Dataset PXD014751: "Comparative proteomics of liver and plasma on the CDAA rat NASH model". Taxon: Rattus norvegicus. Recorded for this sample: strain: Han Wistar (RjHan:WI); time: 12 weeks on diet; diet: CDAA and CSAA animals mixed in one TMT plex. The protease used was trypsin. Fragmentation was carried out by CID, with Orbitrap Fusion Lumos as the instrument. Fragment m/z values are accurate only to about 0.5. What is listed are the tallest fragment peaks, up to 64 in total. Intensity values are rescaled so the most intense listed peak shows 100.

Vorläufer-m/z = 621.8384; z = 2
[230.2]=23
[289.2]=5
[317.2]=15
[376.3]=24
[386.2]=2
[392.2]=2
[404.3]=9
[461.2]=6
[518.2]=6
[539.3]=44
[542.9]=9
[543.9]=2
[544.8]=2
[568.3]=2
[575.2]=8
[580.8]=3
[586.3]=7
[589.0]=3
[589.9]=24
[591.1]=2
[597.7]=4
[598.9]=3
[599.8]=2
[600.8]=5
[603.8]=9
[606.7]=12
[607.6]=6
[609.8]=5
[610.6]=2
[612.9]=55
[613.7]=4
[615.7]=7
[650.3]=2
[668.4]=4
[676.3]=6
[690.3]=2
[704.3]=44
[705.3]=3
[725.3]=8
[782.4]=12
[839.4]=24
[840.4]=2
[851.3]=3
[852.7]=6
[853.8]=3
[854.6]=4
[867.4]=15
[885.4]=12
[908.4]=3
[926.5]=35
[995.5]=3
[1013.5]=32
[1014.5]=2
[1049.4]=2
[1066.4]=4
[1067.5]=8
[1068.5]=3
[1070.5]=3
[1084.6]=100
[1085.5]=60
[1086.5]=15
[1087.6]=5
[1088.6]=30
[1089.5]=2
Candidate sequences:
1. [+229.1629]-SSGGGEYK[+229.1629], 99%
Monoisotopic mass: 1241.6658 Da | Mass error: -2.8 ppm | Cleavages seen: 7 of 7 | Protein: Acyl-CoA synthetase short-chain family member 3, mitochondrial (Acss3, A0A0G2K047) | Order not shown by the fragments: none
Ions assigned: y2 at 539.3, y3 at 668.4, y4 at 725.3, y5 at 782.4, y6 at 839.4, y7 at 926.5, b1 at 317.2, b2 at 404.3, b3 at 461.2, b4 at 518.2, b5 at 575.2, b6 at 704.3, b7 at 867.4, y3-H2O at 650.3, y7-H2O at 908.4, b2-H2O at 386.2, a1 at 289.2, a6 at 676.3, y1 or a2 at 376.3, p-H2O²⁺ at 612.9, b6 13C at 705.3, y6 13C at 840.4